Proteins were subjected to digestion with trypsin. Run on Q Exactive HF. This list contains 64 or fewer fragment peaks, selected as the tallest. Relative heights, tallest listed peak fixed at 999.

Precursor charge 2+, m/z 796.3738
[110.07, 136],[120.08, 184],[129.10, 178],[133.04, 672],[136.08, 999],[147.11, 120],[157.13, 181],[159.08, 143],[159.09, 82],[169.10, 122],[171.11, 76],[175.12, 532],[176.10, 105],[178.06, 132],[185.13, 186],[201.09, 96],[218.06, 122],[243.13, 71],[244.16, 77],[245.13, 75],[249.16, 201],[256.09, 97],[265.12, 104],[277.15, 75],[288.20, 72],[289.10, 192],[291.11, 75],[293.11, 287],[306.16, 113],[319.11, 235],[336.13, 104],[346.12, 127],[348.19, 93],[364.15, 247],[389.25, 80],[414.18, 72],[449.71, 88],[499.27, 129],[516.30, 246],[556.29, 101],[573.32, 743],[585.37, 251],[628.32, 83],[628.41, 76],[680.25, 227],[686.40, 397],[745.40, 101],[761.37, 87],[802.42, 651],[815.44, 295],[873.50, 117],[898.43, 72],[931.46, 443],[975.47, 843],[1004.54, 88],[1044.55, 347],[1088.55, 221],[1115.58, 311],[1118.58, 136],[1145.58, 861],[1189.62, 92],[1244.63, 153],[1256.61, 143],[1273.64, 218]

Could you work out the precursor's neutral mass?
Taking the proton mass 1.00728 off the m/z and then multiplying by 2 gives 1590.733 Da.

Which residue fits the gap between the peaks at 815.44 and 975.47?
The residue matching the gap of 160.03 is cysteine (C) with carbamidomethylation, residue mass 160.03.

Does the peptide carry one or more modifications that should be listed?
Yes, record carbamidomethylation on C3 and carbamidomethylation on C7.

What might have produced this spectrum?
TGC(+57.02)QGLC(+57.02)ELGPLMR
ID confidence: 99%

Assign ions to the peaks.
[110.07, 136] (?),[120.08, 184] (?),[129.10, 178] (?),[133.04, 672] (Imm-C(cam)),[136.08, 999] (?),[147.11, 120] (?),[157.13, 181] (?),[159.08, 143] (b2),[159.09, 82] (?),[169.10, 122] (?),[171.11, 76] (?),[175.12, 532] (y1),[176.10, 105] (?),[178.06, 132] (?),[185.13, 186] (?),[201.09, 96] (?),[218.06, 122] (?),[243.13, 71] (?),[244.16, 77] (?),[245.13, 75] (?),[249.16, 201] (?),[256.09, 97] (?),[265.12, 104] (?),[277.15, 75] (?),[288.20, 72] (?),[289.10, 192] (?),[291.11, 75] (a3),[293.11, 287] (?),[306.16, 113] (y2),[319.11, 235] (b3),[336.13, 104] (?),[346.12, 127] (int(GC(+57.02)Q)),[348.19, 93] (?),[364.15, 247] (?),[389.25, 80] (?),[414.18, 72] (?),[449.71, 88] (?),[499.27, 129] (y4-NH3),[516.30, 246] (y4),[556.29, 101] (y5-NH3),[573.32, 743] (y5),[585.37, 251] (?),[628.32, 83] (y11-H2O^2),[628.41, 76] (?),[680.25, 227] (?),[686.40, 397] (y6),[745.40, 101] (?),[761.37, 87] (?),[802.42, 651] (?),[815.44, 295] (y7),[873.50, 117] (?),[898.43, 72] (?),[931.46, 443] (?),[975.47, 843] (y8),[1004.54, 88] (?),[1044.55, 347] (?),[1088.55, 221] (y9),[1115.58, 311] (?),[1118.58, 136] (?),[1145.58, 861] (y10),[1189.62, 92] (?),[1244.63, 153] (?),[1256.61, 143] (y11-NH3),[1273.64, 218] (y11)
Probably co-isolated: ALYEALEGC(+57.02)PVTIR (2+, m/z 796.41): b2 185.13, y2 288.20, b3 348.19, y3 389.25, y5 585.37, y6 745.40, y7 802.42, y8 931.46, y9 1044.55, y10 1115.58, y11 1244.63